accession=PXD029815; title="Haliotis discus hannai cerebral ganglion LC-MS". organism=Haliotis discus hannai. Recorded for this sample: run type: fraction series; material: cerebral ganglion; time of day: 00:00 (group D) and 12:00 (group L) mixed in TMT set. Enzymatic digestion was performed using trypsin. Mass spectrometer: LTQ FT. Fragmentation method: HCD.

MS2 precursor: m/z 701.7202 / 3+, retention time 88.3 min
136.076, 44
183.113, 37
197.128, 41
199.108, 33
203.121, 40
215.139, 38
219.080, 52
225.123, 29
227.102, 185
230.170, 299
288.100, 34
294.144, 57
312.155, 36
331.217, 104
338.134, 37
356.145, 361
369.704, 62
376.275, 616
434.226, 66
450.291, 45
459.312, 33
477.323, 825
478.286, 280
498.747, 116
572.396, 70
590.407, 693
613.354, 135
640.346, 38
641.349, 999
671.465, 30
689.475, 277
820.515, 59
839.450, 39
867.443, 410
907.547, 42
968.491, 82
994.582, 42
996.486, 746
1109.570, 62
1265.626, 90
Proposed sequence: [+229.1629]-TFYPEEISSMVLTK[+229.1629] (99%)
Calculated mass: 2102.1375 Da; Error: +0.6 ppm; Explained intensity: 93%; Bond coverage: 12 of 13; Protein match: Heat shock protein 70 (Q2MJK5); Residues: 112-125; Neutral mass: 2102.139 Da
Assignments: 136.076 = Imm-Y; 197.128 = int(LT-18); 199.108 = int(PE-28); 215.139 = int(LT); 219.080 = int(SM); 227.102 = int(PE); 230.170 = whole tag; 331.217 = b1; 338.134 = int(PEE-18); 356.145 = int(PEE); 376.275 = y1; 450.291 = a2; 459.312 = y2-18; 477.323 = y2; 478.286 = b2; 572.396 = y3-18; 590.407 = y3; 613.354 = a3; 641.349 = b3; 671.465 = y4-18; 689.475 = y4; 820.515 = y5; 839.450 = a5; 867.443 = b5; 907.547 = y6; 968.491 = a6; 994.582 = y7; 996.486 = b6; 1109.570 = b7; 1265.626 = b9-18